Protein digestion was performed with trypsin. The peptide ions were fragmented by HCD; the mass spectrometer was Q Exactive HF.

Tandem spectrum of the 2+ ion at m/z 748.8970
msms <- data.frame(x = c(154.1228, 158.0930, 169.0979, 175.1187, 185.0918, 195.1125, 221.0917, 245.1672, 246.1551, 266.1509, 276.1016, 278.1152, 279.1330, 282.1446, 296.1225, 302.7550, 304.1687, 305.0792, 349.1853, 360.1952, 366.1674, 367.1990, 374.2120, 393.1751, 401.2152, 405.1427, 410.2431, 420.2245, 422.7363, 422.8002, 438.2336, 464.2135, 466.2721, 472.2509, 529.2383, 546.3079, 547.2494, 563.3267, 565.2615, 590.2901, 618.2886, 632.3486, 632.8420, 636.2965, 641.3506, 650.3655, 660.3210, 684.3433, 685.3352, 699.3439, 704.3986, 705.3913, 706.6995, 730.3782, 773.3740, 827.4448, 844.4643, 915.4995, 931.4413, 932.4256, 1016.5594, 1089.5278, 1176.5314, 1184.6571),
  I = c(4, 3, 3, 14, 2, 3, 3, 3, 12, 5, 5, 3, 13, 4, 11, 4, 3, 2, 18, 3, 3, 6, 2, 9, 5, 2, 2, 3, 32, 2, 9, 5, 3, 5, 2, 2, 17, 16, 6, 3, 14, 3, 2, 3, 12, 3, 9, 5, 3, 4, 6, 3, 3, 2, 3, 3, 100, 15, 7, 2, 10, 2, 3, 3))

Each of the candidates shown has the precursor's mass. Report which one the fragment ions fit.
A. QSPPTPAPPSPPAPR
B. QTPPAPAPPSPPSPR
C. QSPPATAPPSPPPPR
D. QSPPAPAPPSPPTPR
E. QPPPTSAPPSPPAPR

The answer is C, QSPPATAPPSPPPPR. Looking at matched b and y ions, we get 3 for A, 1 for B, 11 for C, 4 for D and 2 for E.

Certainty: 99%
Fragment matches:
m/z 158.0930: y1-NH3
m/z 169.0979: internal PA
m/z 175.1187: y1
m/z 185.0918: internal SP
m/z 195.1125: internal PP
m/z 266.1509: internal PPA
m/z 282.1446: internal SPP
m/z 296.1225: b3-NH3
m/z 367.1990: internal PPAT
m/z 374.2120: y7++
m/z 393.1751: b4-NH3
m/z 422.7363: y8++
m/z 438.2336: internal PPATA
m/z 464.2135: b5-NH3
m/z 466.2721: y4
m/z 546.3079: y5-NH3
m/z 563.3267: y5
m/z 565.2615: b6-NH3
m/z 632.3486: y6-H2O
m/z 632.8420: y13-NH3++
m/z 636.2965: b7-NH3
m/z 641.3506: y13++
m/z 650.3655: y6
m/z 730.3782: y7-NH3
m/z 827.4448: y8-NH3
m/z 844.4643: y8
m/z 915.4995: y9
m/z 1016.5594: y10
m/z 1184.6571: y12